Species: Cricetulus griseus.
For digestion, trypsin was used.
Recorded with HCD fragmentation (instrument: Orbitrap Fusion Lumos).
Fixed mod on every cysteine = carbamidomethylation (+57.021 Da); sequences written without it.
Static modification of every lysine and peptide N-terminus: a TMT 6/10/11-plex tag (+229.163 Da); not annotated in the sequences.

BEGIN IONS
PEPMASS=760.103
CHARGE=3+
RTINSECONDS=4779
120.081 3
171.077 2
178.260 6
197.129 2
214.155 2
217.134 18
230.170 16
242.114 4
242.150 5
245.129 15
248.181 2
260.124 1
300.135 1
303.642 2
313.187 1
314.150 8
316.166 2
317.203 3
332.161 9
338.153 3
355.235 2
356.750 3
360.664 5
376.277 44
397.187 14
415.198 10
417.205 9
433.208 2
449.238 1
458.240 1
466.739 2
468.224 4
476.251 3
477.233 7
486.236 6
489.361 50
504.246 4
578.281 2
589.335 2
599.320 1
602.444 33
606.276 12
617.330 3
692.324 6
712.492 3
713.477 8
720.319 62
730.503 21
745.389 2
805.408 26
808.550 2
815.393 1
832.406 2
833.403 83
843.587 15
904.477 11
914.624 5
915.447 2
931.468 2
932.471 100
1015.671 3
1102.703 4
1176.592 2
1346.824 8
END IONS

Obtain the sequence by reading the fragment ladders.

The precursor appears at m/z 760.103 with charge 3+; its neutral mass is 2277.287 Da.

y fragments, read from the C-terminus, starting with one water and one proton (19.018):
y1 376.277: +357.259 = K(+229.16)
y2 489.361: +113.084 = L/I
y3 602.444: +113.083 = L/I
y4 730.503: +128.059 = Q
y5 843.587: +113.084 = L/I
y6 914.624: +71.037 = A
y7 1015.671: +101.047 = T
y8 1102.703: +87.032 = S
y10 1346.824: +244.121 = a gap that could be F + P, or L/I + M
Gap from the last y ion to MH+: 931.47 = a stretch of undetermined residues

The b series is read from the N-terminus and starts from a proton (1.007):
b1 317.203: +316.196 = S with the terminal +229.16
b2 477.233: +160.030 = C(+57.02)
b3 606.276: +129.043 = E
b4 720.319: +114.043 = N
b5 833.403: +113.084 = L/I
b6 932.471: +99.068 = V
b8 1176.592: +244.121 = a gap that could be F + P, or L/I + M

Combined: SCENLV(244.121 Da)STALQLLK. These steps give only the mass of each gap. L is written for L/I.

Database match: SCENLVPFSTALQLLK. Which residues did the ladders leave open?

244.121: PF, 244.121 by calculation
Its calculated mass is 2277.281 Da, and the precursor gives 2277.287.

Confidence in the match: secure
Fragment assignments: 376.277 y(1); 489.361 y(2); 602.444 y(3); 730.503 y(4); 843.587 y(5); 914.624 y(6); 1015.671 y(7); 1102.703 y(8); 1346.824 y(10); 317.203 b(1); 477.233 b(2); 606.276 b(3); 720.319 b(4); 833.403 b(5); 932.471 b(6); 1176.592 b(8); 712.492 y(4)-H2O; 713.477 y(4)-NH3; 815.393 b(5)-H2O; 915.447 b(6)-NH3; 449.238 a(2); 578.281 a(3); 692.324 a(4); 805.408 a(5); 904.477 a(6); 197.129 int VP; 214.155 int LQ-CO; 217.134 int PF-CO; 242.114 int STA-H2O; 242.150 int LQ; 245.129 int PF; 260.124 int STA; 313.187 int ALQ; 314.150 int PFS-H2O; 332.161 int PFS; 355.235 int LQL; 433.208 int PFST; 504.246 int PFSTA; 617.330 int PFSTAL; 120.081 F immonium; 230.170 intact tag